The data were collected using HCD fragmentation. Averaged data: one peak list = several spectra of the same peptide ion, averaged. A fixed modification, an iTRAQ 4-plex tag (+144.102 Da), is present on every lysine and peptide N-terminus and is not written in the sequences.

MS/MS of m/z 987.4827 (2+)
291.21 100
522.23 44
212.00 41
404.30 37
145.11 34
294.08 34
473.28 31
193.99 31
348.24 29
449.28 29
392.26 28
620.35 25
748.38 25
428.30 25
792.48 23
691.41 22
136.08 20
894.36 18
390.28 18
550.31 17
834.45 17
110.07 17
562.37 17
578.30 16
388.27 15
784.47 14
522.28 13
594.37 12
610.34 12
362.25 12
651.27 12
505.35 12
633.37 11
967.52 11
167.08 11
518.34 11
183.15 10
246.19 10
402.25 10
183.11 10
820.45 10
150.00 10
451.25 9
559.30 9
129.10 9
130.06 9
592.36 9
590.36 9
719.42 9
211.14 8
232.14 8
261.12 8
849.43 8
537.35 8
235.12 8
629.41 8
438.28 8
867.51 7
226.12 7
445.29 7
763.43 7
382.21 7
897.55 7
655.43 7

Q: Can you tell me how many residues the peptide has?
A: Number of residues: 14.

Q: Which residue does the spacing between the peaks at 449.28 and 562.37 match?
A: Difference 113.09, in line with leucine or isoleucine (L/I) (residue mass 113.08).

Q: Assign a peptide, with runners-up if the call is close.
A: DFDENEIFEEITGK [high, 99%]

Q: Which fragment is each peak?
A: whole tag 145.11 | a1 232.14 | y1 291.21 | y2 348.24 | y3 449.28 | b3 522.23 | y4 562.37 | b4 651.27 | y5 691.41 | y6 820.45 | b6 894.36 | y7 967.52

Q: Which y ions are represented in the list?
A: y1, y2, y3, y4, y5, y6 and y7.

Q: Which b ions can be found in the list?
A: b3, b4 and b6.